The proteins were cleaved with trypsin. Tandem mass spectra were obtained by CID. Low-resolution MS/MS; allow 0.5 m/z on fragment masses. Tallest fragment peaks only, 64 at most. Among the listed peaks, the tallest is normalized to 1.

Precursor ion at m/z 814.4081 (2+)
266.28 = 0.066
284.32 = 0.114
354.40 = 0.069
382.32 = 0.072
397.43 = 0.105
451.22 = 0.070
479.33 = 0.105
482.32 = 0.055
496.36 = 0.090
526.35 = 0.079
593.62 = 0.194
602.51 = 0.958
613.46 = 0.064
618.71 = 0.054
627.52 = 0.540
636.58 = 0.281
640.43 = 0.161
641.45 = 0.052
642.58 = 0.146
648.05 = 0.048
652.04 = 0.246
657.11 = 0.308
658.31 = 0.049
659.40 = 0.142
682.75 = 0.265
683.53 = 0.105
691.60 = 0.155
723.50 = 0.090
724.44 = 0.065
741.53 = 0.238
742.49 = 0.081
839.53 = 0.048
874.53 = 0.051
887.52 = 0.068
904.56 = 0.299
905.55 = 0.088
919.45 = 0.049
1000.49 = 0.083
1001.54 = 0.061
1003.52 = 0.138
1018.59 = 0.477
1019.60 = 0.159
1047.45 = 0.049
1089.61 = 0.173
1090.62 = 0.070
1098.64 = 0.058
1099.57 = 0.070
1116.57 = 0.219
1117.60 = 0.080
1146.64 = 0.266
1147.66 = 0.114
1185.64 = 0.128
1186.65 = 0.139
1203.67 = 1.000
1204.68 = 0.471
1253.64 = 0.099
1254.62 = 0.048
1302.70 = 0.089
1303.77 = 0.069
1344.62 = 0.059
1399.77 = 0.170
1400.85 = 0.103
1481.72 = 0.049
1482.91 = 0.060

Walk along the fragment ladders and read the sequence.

Neutral precursor mass: 1626.802 Da, from m/z 814.4081 at charge 2+.

y series, C-terminal end first, starting from the mass of water plus a proton (19.018):
y2 284.32: +265.30 = a gap that fits H + K/Q (order open)
y3 397.43: +113.11 = L/I
y4 526.35: +128.92 = E
y5 640.43: +114.08 = N
y6 741.53: +101.10 = T
y7 904.56: +163.03 = Y
y8 1018.59: +114.03 = N
y9 1089.61: +71.02 = A
y10 1146.64: +57.03 = G
y11 1203.67: +57.03 = G
y12 1302.70: +99.03 = V
y13 1399.77: +97.07 = P
End of the y ladder to MH+: 228.04 = a gap that fits D + L/I, or E + V, or M + P, or N + N (order open)

Here is the b series, read from the N-terminus and starting from a proton (1.007):
b? 482.32: +481.31 = a gap (residues unknown)
b? 1344.62: +862.30 = a gap (residues unknown)
b? 1481.72: +137.10 = H
From the last b ion up to MH+ less water: 128.08 = K/Q

Together the steps give [gap 228.04]PVGGANYTNELH(K/Q), with each open stretch written as its mass. I and L are not distinguished.

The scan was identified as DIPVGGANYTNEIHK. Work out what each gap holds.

228.04 Da is DI, whose residues add up to 228.111.
Calculated mass 1626.800 Da; observed 1626.802 Da.

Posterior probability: 99%
Fragment assignments: 266.28 = y2-H2O | 284.32 = y2 | 397.43 = y3 | 482.32 = b5 | 526.35 = y4 | 602.51 = y11++ | 640.43 = y5 | 641.45 = y5 isotope | 652.04 = y12++ | 691.60 = y13-H2O++ | 723.50 = y6-H2O | 741.53 = y6 | 742.49 = y6 isotope | 904.56 = y7 | 905.55 = y7 isotope | 1000.49 = y8-H2O | 1018.59 = y8 | 1019.60 = y8 isotope | 1089.61 = y9 | 1090.62 = y9 isotope | 1146.64 = y10 | 1147.66 = y10 isotope | 1185.64 = y11-H2O | 1186.65 = y11-NH3 | 1203.67 = y11 | 1204.68 = y11 isotope | 1302.70 = y12 | 1303.77 = y12 isotope | 1344.62 = b13 | 1399.77 = y13 | 1400.85 = y13 isotope | 1481.72 = b14